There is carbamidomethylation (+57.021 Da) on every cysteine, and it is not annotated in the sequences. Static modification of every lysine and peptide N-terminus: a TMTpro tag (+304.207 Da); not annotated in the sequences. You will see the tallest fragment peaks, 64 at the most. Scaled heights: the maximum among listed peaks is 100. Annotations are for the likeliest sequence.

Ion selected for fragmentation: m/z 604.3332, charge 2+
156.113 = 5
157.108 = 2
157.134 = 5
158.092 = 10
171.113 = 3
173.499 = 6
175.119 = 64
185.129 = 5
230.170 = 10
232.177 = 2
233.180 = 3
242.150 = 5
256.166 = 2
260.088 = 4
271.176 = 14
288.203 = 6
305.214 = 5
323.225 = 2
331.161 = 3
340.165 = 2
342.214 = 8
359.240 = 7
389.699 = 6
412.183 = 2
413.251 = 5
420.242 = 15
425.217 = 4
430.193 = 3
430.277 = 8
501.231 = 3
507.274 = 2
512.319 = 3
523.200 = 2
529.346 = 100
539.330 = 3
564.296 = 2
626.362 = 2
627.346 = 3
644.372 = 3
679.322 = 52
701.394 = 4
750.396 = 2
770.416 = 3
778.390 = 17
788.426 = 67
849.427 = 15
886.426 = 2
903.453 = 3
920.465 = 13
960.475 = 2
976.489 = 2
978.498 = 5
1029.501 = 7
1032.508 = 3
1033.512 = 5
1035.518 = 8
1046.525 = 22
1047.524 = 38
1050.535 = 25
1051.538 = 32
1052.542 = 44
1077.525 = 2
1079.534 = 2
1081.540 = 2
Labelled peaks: 175.119 y1; 288.203 y2; 359.240 y3; 430.277 y4; 529.346 y5; 644.372 y6; 701.394 y7; 788.426 y8; 420.242 b1; 507.274 b2; 564.296 b3; 679.322 b4; 778.390 b5; 849.427 b6; 920.465 b7; 157.108 y1-H2O; 158.092 y1-NH3; 271.176 y2-NH3; 342.214 y3-NH3; 413.251 y4-NH3; 512.319 y5-NH3; 626.362 y6-H2O; 627.346 y6-NH3; 770.416 y8-H2O; 750.396 a5; 157.134 AL-CO internal; 171.113 VA internal; 185.129 AL internal; 242.150 VAA internal; 256.166 AAL internal; 260.088 SGD internal; 305.214 whole tag
Best match: DSGDVAALR
Estimated confidence: 99%
Also possible: n/a
Backbone bonds with an ion: 8 of 8 | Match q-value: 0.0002

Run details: Sample origin: Rattus norvegicus. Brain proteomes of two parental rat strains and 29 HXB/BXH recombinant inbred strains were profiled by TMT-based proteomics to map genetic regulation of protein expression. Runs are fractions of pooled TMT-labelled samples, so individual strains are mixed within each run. Recorded for this sample: material: whole brain. Cleavage enzyme: trypsin. Spectra from Orbitrap Fusion, fragmentation method HCD.